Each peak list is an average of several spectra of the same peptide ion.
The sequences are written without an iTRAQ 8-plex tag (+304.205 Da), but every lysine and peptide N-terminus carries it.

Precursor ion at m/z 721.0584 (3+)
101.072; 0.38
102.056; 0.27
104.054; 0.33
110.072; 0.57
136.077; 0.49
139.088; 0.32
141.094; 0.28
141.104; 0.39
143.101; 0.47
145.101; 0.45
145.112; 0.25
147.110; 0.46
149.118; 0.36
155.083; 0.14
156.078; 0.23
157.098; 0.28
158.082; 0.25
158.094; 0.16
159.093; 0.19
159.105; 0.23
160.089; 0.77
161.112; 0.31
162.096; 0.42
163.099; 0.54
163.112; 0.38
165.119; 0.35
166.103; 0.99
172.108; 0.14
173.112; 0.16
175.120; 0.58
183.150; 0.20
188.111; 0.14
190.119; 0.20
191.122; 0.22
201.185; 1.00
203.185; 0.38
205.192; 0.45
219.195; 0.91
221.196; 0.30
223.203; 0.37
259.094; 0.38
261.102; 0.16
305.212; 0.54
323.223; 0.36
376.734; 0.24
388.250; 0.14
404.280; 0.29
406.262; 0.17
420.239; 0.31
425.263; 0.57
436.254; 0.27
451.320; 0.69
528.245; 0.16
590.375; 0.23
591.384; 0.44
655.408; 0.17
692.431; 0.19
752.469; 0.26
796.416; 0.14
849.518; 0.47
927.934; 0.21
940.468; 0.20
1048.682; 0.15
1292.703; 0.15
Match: M[Oxidation]ASVSSGMQLPPGFK (highly likely)
PTMs: oxidation on M1 | Chemical formula: C81[13C]14H157N23[15N]2O27S2 | Theoretical neutral mass: 2160.1533 Da | Matched intensity: 18% | Source protein: Nucleoid-associated protein YbaB (ybaB, P0A8B5) | Protein positions: 92-106 | Order not shown by the fragments: M1-S5, S6-G7, M8-L10, G13-F14
Fragment matches: y1 (451.320); y3 (655.408); y4 (752.469); y4^2 (376.734); y5 (849.518); y5^2 (425.263); b5 (796.416); b7 (940.468); imm. Q (101.072); imm. M (104.054); cleaved tag (305.212)

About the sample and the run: The material is from Escherichia coli. The spectra were recorded with HCD fragmentation.